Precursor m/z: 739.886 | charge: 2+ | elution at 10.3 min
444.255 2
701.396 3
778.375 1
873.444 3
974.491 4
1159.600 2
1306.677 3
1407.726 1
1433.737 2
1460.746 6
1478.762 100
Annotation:
- 444.255: y4
- 701.396: y6 +KE
- 873.444: y8 +GD
- 974.491: y9 +T
- 1159.600: y10 +K(cam)
- 1306.677: y11 +F
- 1407.726: y12 +T
- 778.375: b7
- 1478.762: precursor
First choice: ATFK(cam)TGDKETPAR (about even)

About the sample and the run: The sample under study is from Flavobacterium johnsoniae. Cleavage enzyme: trypsin. Spectrometer: timsTOF Pro.